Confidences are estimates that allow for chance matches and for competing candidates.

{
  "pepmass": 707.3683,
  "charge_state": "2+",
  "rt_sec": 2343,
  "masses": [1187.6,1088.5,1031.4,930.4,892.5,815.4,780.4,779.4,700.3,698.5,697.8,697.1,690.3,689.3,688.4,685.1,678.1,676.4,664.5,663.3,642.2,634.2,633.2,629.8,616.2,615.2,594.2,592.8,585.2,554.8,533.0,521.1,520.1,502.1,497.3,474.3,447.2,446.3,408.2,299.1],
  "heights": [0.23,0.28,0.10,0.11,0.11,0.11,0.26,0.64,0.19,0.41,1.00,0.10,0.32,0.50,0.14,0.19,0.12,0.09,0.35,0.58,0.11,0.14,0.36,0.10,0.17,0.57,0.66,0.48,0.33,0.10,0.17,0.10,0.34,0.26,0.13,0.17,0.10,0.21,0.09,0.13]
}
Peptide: IIVGTDDPEVAER
ID confidence: almost certain
Calculated mass: 1412.7147 Da | Precursor mass error: +5.2 ppm | Matched intensity: 22% | Cleavages seen: 7 of 12 | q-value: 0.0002 | Neutral mass: 1412.722 Da | Stretches of unproven order: P8-E9, V10-R13
Explained peaks: [(408.2, "y(7)++"), (474.3, "y(4)"), (594.2, "y(11)++"), (698.5, "p-H2O++"), (700.3, "y(6)"), (815.4, "y(7)"), (930.4, "y(8)"), (1031.4, "y(9)"), (1088.5, "y(10)"), (1187.6, "y(11)")]

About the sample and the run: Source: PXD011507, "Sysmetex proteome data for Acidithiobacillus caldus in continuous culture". Material from Acidithiobacillus caldus was analysed. Reference proteome of the acidophilic sulfur-oxidising bacterium Acidithiobacillus caldus grown axenically in continuous culture, part of a biomining project studying planktonic and biofilm cells of single and mixed acidophile cultures on chalcopyrite. Sample details: strain: DSM 8584; genome: GCF_000175575.2; setting: axenic continuous culture, 38 °C; medium: Mackintosh basal salt medium with 5 mM potassium tetrathionate, pH 2.0. The digesting enzyme was trypsin. Fragmentation by CID; spectra measured on LTQ Orbitrap Elite. Expect fragment mass errors of up to 0.5 m/z.